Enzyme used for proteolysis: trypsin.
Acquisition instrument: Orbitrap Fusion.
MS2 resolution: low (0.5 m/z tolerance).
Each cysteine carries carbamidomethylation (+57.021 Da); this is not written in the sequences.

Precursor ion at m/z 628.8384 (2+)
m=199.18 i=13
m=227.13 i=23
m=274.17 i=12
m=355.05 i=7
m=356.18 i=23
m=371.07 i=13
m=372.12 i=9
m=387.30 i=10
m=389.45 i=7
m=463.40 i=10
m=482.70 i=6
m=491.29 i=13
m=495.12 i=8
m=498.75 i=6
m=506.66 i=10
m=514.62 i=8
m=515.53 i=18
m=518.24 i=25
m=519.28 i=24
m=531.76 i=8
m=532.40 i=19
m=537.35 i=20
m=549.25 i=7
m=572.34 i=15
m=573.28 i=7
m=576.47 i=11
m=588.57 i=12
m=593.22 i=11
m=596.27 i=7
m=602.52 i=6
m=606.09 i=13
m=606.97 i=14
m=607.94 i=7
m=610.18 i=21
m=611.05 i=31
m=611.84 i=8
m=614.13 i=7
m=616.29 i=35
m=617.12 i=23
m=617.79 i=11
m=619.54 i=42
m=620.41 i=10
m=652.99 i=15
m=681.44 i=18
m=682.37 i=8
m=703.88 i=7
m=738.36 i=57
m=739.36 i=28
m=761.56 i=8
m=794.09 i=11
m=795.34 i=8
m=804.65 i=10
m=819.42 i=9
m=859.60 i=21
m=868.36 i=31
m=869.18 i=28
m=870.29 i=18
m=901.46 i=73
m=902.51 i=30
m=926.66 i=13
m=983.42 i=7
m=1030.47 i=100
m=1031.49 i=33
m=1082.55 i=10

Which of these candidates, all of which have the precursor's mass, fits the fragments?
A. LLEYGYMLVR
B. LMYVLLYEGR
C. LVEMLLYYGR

A
Series b and y, matched ions: 16 for A, 4 for B and 2 for C.

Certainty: near certain, 99%
Assignments:
199.18: a2+
227.13: b2+
274.17: y2+
356.18: b3+
387.30: y3+
491.29: a4+
518.24: y4+
519.28: b4+
572.34: y9++
619.54: precursor-H2O++
681.44: y5+
682.37: y5+ M+1
738.36: y6+
901.46: y7+
902.51: y7+ M+1
983.42: b8+
1030.47: y8+
1031.49: y8+ M+1
1082.55: b9+